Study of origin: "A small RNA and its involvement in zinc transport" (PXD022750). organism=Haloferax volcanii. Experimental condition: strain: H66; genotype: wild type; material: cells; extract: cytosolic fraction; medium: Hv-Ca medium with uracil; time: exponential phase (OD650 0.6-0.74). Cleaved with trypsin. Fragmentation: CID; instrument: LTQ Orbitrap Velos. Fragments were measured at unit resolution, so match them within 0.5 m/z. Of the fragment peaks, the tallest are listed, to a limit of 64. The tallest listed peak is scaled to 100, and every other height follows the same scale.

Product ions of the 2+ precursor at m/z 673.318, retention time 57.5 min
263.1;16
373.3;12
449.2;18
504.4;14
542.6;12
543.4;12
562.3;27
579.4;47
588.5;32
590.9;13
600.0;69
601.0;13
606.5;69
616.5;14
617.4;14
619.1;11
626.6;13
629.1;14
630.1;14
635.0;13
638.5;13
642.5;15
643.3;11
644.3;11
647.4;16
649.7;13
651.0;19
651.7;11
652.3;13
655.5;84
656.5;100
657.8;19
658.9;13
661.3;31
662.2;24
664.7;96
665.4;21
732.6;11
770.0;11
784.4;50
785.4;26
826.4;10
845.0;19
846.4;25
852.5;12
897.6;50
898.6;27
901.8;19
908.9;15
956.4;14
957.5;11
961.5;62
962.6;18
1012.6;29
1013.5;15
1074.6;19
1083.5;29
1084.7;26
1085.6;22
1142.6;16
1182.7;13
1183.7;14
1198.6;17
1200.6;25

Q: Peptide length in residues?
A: The peptide has 12 residues.

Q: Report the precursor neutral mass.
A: That works out to 1344.621 Da: (m/z − 1.00728) × 2.

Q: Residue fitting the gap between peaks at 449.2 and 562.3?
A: Gap: 113.1 | Match: leucine or isoleucine (L/I) | Residue mass: 113.1

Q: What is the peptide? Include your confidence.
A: LFESHGILDADE
Assignment confidence: 99%
Lower-ranked matches: n/a

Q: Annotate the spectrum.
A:
263.1  y_2+
449.2  y_4+
562.3  y_5+
600.0  b_11++
664.7  prec-H2O++
784.4  b_7+
785.4  b_7+ iso1
897.6  b_8+
898.6  b_8+ iso1
956.4  y_9+
957.5  y_9+ iso1
1012.6  b_9+
1013.5  b_9+ iso1
1083.5  b_10+
1198.6  b_11+

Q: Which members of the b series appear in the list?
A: b7, b8, b9, b10 and b11.

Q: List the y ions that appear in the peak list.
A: y2, y4, y5 and y9.

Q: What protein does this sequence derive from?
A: phosphoserine phosphatase (serB, A0A6C0URX4), residues 204 to 215.